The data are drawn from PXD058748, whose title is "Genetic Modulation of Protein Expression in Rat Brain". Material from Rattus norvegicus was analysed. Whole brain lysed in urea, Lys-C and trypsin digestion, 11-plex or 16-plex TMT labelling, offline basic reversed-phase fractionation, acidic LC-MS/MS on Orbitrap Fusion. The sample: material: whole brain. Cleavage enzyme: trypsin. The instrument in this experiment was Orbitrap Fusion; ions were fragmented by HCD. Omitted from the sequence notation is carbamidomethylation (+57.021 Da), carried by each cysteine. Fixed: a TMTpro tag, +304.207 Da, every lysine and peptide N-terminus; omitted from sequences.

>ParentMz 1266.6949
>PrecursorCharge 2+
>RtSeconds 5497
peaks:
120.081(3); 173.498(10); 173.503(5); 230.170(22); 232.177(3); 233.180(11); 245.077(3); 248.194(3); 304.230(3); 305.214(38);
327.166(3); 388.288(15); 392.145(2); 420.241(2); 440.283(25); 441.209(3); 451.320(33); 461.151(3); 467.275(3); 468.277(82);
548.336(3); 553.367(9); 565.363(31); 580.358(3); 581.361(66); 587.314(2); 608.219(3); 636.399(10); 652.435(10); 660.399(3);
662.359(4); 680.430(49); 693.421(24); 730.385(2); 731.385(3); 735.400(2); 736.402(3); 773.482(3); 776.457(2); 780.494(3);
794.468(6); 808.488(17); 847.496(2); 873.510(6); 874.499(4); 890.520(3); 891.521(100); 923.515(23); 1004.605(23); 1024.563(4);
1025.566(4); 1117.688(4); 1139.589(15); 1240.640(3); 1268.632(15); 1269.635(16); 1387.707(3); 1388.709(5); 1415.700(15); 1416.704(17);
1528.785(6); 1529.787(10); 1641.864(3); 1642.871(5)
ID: YLVQDTDEFILPTGANK (confidence 0.99)
PTMs: only the fixed ones
Chemical formula: C103[13C]14H184N22[15N]4O35
Calculated mass: 2531.3769 Da
Bonds covered: 16 of 16
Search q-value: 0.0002
Observed mass: 2531.375 Da
Order not fixed by the main ion series: none
Fragment ions:
- 891.521: y6
- 468.277: b1
- 581.361: b2
- 680.430: b3
- 305.214: whole tag
- 451.320: y1
- 565.363: y2
- 440.283: a1
- 693.421: y4
- 1004.605: y7
- 923.515: b5
- 808.488: b4
- 1416.704: b9 13C
- 1269.635: b8 13C
- 1268.632: b8
- 1415.700: b9
- 1139.589: b7
- 1529.787: b10 13C
- 636.399: y3
- 652.435: a3
- 553.367: a2
- 794.468: y5
- 873.510: y6-H2O
- 1528.785: b10
- 1388.709: a9 13C
- 1642.871: b11 13C
- 874.499: y6-NH3
- 1025.566: b6 13C
- 1024.563: b6
- 1117.688: y8
- 1387.707: a9
- 120.081: imm F
- 1641.864: b11
- 548.336: y2-NH3
- 245.077: internal DE
- 461.151: internal DTDE
- 1240.640: a8
- 441.209: internal PTGAN
- 780.494: a4
- 327.166: internal PTGA
- 776.457: y5-H2O
- 392.145: internal DEF